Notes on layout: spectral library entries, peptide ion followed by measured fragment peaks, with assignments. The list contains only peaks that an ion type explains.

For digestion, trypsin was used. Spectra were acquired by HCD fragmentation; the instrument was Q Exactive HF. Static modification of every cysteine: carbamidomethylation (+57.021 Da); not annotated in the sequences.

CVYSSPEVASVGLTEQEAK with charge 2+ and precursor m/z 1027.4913
1794.86  14 [y17]
1631.81  20 [y16]
1544.77  18 [y15]
1457.75  100 [y14]
1440.74  7 [y14-NH3]
1231.65  16 [y12]
1132.58  38 [y11]
1061.54  33 [y10]
875.45  65 [y8]
705.34  24 [y6]
604.30  8 [y5]
579.23  12 [b5-H2O]
492.19  12 [b4-H2O]
475.25  13 [y4]
423.17  33 [b3]
397.21  10 [int. PEVA]
326.17  8 [int. PEV]
260.11  91 [b2]
232.11  80 [a2]
227.10  11 [int. PE]
136.08  11 [Y immonium]
133.04  8 [a1]
How sure: almost certain, 99%

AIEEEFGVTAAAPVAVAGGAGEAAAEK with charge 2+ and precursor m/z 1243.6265
1767.91  9 [y21]
1611.84  38 [y19]
1510.78  21 [y18]
1439.75  34 [y17]
1368.72  40 [y16]
1297.67  100 [y15]
1101.56  19 [y13]
1030.52  9 [y12]
1029.49  6 [b10-H2O]
931.44  38 [y11]
875.41  6 [b8]
860.41  29 [y10]
803.39  11 [y9]
776.34  11 [b7]
746.37  8 [y8]
675.33  23 [y7]
572.26  11 [b5]
489.27  11 [y5]
438.27  6 [int. PVAVA]
388.13  10 [int. EEE]
259.09  7 [int. EE]
243.13  5 [int. IE]
185.13  10 [b2]
157.13  8 [a2]
How sure: almost certain, 99%

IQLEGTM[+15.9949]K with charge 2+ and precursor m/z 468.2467
805.38  37 [y7-NH3]
694.34  83 [y6]
630.35  100 [y6-CH4SO]
581.26  31 [y5]
517.26  20 [y5-CH4SO]
452.22  39 [y4]
388.22  38 [y4-CH4SO]
294.15  33 [y2]
242.15  88 [b2]
230.15  27 [y2-CH4SO]
225.12  35 [b2-NH3]
214.16  17 [a2]
147.11  67 [y1]
130.09  39 [y1-NH3]
129.10  66 [y1-H2O]
How sure: almost certain, 99%

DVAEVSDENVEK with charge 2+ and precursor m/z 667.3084
1119.52  35 [y10]
1048.49  17 [y9]
919.44  43 [y8]
820.37  61 [y7]
733.33  11 [y6]
658.31  8 [precursor-H2O++]
618.31  15 [y5]
489.27  13 [y4]
415.18  21 [b4]
375.22  7 [y3]
286.14  32 [b3]
258.14  9 [a3]
215.10  64 [b2]
187.11  100 [a2]
147.11  20 [y1]
130.09  8 [y1-NH3]
129.10  14 [y1-H2O]
How sure: almost certain, 99%

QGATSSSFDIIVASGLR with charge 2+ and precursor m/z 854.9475
1523.80  23 [y15]
1452.77  76 [y14]
1351.72  100 [y13]
1264.69  99 [y12]
1246.66  17 [y12-H2O]
1177.65  77 [y11]
1090.63  48 [y10]
977.43  14 [b10-NH3]
943.56  73 [y9]
845.94  85 [precursor-H2O++]
828.53  60 [y8]
715.44  69 [y7]
602.36  81 [y6]
503.30  64 [y5]
432.26  23 [y4]
428.17  15 [b5-NH3]
345.22  16 [y3]
341.15  28 [b4-NH3]
340.16  15 [b4-H2O]
257.12  33 [b3]
240.10  27 [b3-NH3]
239.11  13 [b3-H2O]
186.09  44 [b2]
175.12  16 [y1]
169.06  10 [b2-NH3]
168.08  23 [b2-H2O]
How sure: almost certain, 99%